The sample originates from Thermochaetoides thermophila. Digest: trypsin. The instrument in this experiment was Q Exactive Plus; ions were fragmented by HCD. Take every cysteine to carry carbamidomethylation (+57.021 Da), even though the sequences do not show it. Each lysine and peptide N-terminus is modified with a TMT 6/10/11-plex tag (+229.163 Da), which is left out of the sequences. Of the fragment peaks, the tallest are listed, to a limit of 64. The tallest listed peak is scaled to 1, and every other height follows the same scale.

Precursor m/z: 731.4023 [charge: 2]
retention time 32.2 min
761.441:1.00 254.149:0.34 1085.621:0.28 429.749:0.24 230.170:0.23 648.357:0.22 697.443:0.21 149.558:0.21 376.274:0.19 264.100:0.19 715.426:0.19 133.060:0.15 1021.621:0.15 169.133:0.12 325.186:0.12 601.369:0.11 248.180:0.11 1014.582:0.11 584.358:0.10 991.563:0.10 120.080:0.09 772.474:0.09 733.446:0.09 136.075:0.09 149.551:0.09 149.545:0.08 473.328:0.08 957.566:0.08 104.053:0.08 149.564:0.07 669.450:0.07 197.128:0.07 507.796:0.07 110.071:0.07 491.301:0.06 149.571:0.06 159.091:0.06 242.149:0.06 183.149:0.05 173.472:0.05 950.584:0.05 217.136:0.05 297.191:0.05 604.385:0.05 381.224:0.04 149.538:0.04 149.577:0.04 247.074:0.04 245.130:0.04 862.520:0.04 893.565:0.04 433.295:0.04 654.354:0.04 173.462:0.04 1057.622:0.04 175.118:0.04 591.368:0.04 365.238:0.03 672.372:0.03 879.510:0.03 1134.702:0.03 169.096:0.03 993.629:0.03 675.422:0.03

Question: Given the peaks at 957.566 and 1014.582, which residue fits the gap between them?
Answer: The step is 57.016; glycine (G) has residue mass 57.021 and matches it.

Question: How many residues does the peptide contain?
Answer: It contains 12 residues.

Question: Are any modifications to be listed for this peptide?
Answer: Yes, the peptide bears oxidation on M1.

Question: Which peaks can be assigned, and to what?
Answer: 133.060 is y(1) +N, 264.100 is y(2) +M, 648.357 is b(4), 761.441 is b(5) +L, 957.566 is b(7) +PV, 1014.582 is b(8) +G, 1085.621 is b(9) +A, 247.074 is y(2)-NH3, 584.358 is b(4)-CH4SO, 697.443 is b(5)-CH4SO, 893.565 is b(7)-CH4SO, 950.584 is b(8)-CH4SO, 1021.621 is b(9)-CH4SO, 1134.702 is b(10)-CH4SO, 733.446 is a(5), 1057.622 is a(9), 242.149 is int GAI, 254.149 is int PVG, 325.186 is int PVGA, 104.053 is imm. M, 230.170 is intact tag

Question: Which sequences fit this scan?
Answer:
#1 M(+15.99)TLGLPVGAIMN	99%

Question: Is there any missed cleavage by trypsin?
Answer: No, none.

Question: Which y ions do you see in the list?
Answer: y1 and y2.